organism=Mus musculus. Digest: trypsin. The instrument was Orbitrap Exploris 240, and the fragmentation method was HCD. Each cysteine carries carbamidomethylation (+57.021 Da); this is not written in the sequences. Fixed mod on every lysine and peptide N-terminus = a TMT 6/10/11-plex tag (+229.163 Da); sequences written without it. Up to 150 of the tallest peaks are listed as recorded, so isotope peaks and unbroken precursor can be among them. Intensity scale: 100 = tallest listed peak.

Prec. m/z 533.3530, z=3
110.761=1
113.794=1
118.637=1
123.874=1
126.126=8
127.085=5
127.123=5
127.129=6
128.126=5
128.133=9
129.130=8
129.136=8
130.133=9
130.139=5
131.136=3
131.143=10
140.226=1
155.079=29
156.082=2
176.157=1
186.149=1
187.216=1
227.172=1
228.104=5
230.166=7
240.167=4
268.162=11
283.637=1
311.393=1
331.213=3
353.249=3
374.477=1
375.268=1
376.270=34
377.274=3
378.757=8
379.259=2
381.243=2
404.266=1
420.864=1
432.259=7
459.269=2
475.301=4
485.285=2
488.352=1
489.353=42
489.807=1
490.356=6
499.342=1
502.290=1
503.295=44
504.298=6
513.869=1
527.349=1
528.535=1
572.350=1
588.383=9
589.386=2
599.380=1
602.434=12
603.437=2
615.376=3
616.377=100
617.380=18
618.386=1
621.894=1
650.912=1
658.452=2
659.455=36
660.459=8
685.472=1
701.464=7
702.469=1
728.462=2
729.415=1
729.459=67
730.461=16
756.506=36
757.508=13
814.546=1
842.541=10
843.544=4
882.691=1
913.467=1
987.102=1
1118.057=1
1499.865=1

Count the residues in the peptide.
11 residues.

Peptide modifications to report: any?
No modification to report.

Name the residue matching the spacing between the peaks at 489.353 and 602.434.
Subtraction gives 113.081, which matches the residue mass of leucine or isoleucine (L/I) (113.084).

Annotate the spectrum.
376.27	y1+
489.35	y2+
602.43	y3+
659.46	y4+
756.51	y5+
378.76	y5++
331.21	b1+
432.26	b2+
503.30	b3+
616.38	b4+
729.46	b5+
842.54	b6+
485.29	b3-H2O+
404.27	a2+
475.30	a3+
588.38	a4+
701.46	a5+
814.55	a6+
527.35	precursor-H2O+++
127.09	internal PG-CO
155.08	internal PG
227.17	internal LL
268.16	internal LPG
381.24	internal LLPG
230.17	whole tag
126.13	tag reporter
127.12	tag reporter
127.13	tag reporter
128.13	tag reporter
128.13	tag reporter
129.13	tag reporter
129.14	tag reporter
130.13	tag reporter
130.14	tag reporter
131.14	tag reporter
131.14	tag reporter
156.08	internal PG 13C
377.27	y1+ 13C
379.26	y5++ 13C
490.36	y2+ 13C
504.30	b3+ 13C
589.39	a4+ 13C
603.44	y3+ 13C
617.38	b4+ 13C
618.39	b4+ 13C2
660.46	y4+ 13C
702.47	a5+ 13C
730.46	b5+ 13C
757.51	y5+ 13C
843.54	b6+ 13C

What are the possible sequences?
TTALLLPGIIK
Est. probability: 99%
Next best: none in contention

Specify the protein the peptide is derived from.
Guanylate cyclase soluble subunit alpha-1 (Gucy1a1, Q9ERL9), residues 210 to 220.

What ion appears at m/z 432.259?
At m/z 432.259: b2+, corresponding to the first 2 residues (TT), charge 1+.

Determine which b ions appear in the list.
b1, b2, b3, b4, b5 and b6.